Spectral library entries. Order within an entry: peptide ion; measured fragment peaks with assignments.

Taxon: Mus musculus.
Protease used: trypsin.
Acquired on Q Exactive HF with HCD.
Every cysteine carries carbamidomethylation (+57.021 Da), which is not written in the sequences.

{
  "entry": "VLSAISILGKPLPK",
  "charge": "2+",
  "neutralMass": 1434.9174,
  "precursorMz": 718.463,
  "peaks": [[120.080,16],[129.102,26,"y1-H2O"],[130.086,5,"y1-NH3"],[131.081,3,"internal SA-CO"],[136.075,16],[143.117,4,"internal LG-CO"],[147.112,10,"y1"],[157.133,6,"internal AI-CO"],[159.076,6,"internal SA"],[159.091,3],[171.112,3,"internal LG"],[173.128,7,"internal LS-CO"],[175.118,4],[182.080,2],[183.112,3,"internal LS-H2O"],[183.148,2,"internal PL-CO"],[185.128,3,"internal AI"],[185.164,73,"a2"],[186.123,10,"internal GK"],[187.107,2],[187.143,3],[199.179,3],[201.122,15,"internal LS"],[207.112,2],[211.143,3,"internal PL"],[213.158,46,"b2"],[215.137,2],[226.153,9,"y2-H2O"],[227.137,3,"y2-NH3"],[229.117,3],[240.132,2],[244.092,2],[244.164,62,"y2"],[254.148,12,"internal LSA-H2O"],[258.143,4],[272.158,17,"internal LSA"],[282.179,22,"b3-H2O"],[288.201,2],[296.195,4,"internal ISI-H2O"],[299.206,8,"internal LGK"],[300.157,2],[300.190,22,"b3"],[314.206,5,"internal ISI"],[323.169,2],[325.221,5],[339.237,4,"y3-H2O"],[341.180,11],[343.232,7,"a4"],[353.216,43,"b4-H2O"],[357.248,8,"y3"],[359.191,6,"internal SAIS"],[367.232,5],[371.227,33,"b4"],[379.232,3],[385.242,10,"internal LSAI"],[395.263,4],[396.258,8,"internal LGKP"],[422.238,6],[436.253,4],[439.287,3],[440.248,8],[454.263,12],[454.300,42,"y4"],[456.315,8,"a5"],[458.259,2],[464.284,3],[466.300,3,"b5-H2O"],[472.275,6],[476.810,6,"y9++"],[484.311,8,"b5"],[499.321,3],[509.342,13],[533.352,4,"y10++"],[535.321,11],[553.332,14,"b6-H2O"],[567.346,5],[568.870,4,"y11++"],[571.343,6,"b6"],[582.394,8,"y5"],[585.358,4],[603.383,2,"y12-H2O++"],[612.387,15,"y12++"],[622.426,4],[639.416,46,"y6"],[666.415,7,"b7-H2O"],[668.929,7,"y13++"],[684.428,3,"b7"],[709.458,13,"prec-H2O++"],[737.368,3],[752.500,49,"y7"],[808.403,3],[822.544,3],[865.583,25,"y8"],[934.603,2,"y9-H2O"],[952.615,100,"y9"],[980.611,4],[1065.699,29,"y10"],[1136.735,12,"y11"],[1192.763,4,"b12"],[1223.768,41,"y12"]]
}
Probability correct: 0.99